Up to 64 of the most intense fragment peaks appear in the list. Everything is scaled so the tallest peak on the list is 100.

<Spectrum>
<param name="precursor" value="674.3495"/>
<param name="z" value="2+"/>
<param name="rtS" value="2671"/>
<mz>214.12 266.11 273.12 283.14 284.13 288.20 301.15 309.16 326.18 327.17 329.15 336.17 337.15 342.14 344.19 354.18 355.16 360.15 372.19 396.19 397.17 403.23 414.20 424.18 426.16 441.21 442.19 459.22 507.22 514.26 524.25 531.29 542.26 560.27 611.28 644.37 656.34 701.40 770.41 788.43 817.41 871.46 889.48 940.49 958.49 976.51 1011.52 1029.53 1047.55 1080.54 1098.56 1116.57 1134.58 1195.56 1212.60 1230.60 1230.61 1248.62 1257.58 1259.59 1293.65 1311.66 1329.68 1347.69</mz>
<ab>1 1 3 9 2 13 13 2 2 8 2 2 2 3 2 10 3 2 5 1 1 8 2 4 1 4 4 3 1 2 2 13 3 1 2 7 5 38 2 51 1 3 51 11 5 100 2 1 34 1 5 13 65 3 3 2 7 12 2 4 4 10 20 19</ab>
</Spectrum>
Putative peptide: VNSASTSGLQDLR, 99%
PTMs: none; Molecular formula: C54H94N18O22; Bond coverage: 11 of 12; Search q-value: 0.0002; From protein: Internal (Core) protein (A0A6M4B765); Residues: 33-45; Neutral mass: 1346.684 Da; Order not fixed by the main ion series: L12-R13
Assigned peaks:
* 214.12 = b2+
* 273.12 = internal-NSA
* 283.14 = b3-H2O+
* 284.13 = b3-NH3+
* 288.20 = y2+
* 301.15 = b3+
* 344.19 = a4+
* 354.18 = b4-H2O+
* 355.16 = b4-NH3+
* 360.15 = internal-NSAS
* 372.19 = b4+
* 403.23 = y3+
* 414.20 = internal-GLQD
* 441.21 = b5-H2O+
* 459.22 = b5+
* 514.26 = y4-NH3+
* 531.29 = y4+
* 542.26 = b6-H2O+
* 560.27 = b6+
* 644.37 = y5+
* 701.40 = y6+
* 788.43 = y7+
* 817.41 = b9+
* 871.46 = y8-H2O+
* 889.48 = y8+
* 958.49 = y9-H2O+
* 976.51 = y9+
* 1029.53 = y10-H2O+
* 1047.55 = y10+
* 1116.57 = y11-H2O+
* 1134.58 = y11+
* 1230.61 = y12-H2O+
* 1248.62 = y12+
* 1347.69 = precursor+

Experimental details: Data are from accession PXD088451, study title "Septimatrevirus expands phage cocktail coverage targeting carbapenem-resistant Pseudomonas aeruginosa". Proteins were proteolysed with trypsin. MS instrument: timsTOF HT.